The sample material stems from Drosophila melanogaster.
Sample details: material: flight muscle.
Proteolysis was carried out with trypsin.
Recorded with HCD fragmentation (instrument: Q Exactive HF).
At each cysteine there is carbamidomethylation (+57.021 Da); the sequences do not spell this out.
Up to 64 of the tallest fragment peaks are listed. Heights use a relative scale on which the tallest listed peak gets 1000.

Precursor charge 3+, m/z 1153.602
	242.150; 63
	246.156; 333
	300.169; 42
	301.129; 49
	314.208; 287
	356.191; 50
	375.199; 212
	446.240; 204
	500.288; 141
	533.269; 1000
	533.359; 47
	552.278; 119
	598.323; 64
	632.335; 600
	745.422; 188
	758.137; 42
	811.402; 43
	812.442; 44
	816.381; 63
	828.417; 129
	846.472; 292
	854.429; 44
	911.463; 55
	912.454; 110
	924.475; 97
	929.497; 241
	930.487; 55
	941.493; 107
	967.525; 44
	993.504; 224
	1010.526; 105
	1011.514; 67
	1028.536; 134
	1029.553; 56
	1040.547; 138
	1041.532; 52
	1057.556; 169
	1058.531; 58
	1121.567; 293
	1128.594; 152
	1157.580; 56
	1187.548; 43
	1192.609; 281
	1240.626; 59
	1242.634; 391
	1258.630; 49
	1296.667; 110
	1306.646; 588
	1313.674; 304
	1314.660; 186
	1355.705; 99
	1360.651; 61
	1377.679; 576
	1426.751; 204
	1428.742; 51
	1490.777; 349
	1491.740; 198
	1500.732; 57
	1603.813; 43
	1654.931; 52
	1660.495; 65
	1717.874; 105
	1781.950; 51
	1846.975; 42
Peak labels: 533.269 [y5] | 632.335 [y6] | 1306.646 [y12] | 1377.679 [y13] | 1490.777 [y14] | 246.156 [y2] | 1313.674 [y24-NH3(2+)] | 1121.567 [y10] | 846.472 [y8] | 314.208 [b3] | 1192.609 [y11] | 993.504 [y9] | 375.199 [y3] | 446.240 [y4] | 745.422 [y7] | 1128.594 [y11-CH4SO] | 500.288 [b4] | 1028.536 [b9] | 552.278 [y10-H2O(2+)] | 912.454 [b8-NH3] | 1717.874 [y16] | 1010.526 [b9-H2O] | 1011.514 [b9-NH3] | 816.381 [b7] | 242.150 [int. LQ] | 1360.651 [y13-NH3] | 1240.626 [b11-H2O] | 1157.580 [b10] | 911.463 [b8-H2O] | 1781.950 [y17-CH4SO] | 356.191 [int. LQN] | 1258.630 [b11] | 301.129 [int. WN] | 300.169 [int. IW]
Shortlist:
1) SLIWNSDLVETLELQNLLANAQM(ox)TIVSAEAR [very strong]
Modifications: oxidation on M23; Theoretical neutral mass: 3457.7763 Da; Intensity explained: 71%; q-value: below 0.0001; Protein's organism: Drosophila melanogaster